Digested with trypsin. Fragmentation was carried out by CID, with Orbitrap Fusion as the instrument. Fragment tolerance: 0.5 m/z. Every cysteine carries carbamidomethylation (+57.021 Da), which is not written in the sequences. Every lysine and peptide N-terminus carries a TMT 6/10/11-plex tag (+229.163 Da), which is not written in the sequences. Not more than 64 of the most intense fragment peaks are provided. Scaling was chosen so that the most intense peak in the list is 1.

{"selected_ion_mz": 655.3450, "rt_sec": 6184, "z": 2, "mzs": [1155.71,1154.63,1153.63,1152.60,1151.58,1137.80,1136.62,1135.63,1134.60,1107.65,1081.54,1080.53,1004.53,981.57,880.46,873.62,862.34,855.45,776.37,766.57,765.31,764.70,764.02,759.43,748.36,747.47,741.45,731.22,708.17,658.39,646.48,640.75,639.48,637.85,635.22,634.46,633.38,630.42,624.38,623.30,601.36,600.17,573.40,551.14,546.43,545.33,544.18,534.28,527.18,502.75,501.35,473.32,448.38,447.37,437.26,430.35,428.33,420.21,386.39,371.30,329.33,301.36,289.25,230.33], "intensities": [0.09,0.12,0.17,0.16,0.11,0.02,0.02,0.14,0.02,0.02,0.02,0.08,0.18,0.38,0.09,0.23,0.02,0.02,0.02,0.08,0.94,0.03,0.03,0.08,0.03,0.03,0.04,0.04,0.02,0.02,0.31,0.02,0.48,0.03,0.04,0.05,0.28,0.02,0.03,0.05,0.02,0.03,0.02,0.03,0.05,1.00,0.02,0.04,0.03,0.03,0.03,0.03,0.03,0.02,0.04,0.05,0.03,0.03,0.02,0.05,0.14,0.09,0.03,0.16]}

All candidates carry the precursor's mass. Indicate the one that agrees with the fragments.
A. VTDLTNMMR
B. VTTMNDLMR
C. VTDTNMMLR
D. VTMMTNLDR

The answer is VTDLTNMMR, option A. Matched b and y ions per candidate: 13 for A, 8 for B, 8 for C and 5 for D.

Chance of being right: 99%
Peak assignments: 545.33 = b3, 765.31 = y6, 981.57 = y8, 646.48 = prec-H2O 2+, 873.62 = b6, 1004.53 = b7, 1135.63 = b8, 329.33 = b1, 880.46 = y7, 301.36 = a1, 759.43 = b5, 430.35 = b2, 546.43 = b3 isotope, 534.28 = y4-NH3, 741.45 = b5-H2O, 437.26 = y3, 289.25 = y2-NH3, 420.21 = y3-NH3, 748.36 = y6-NH3, 747.47 = y6-H2O, 855.45 = b6-H2O, 1136.62 = b8 isotope, 658.39 = b4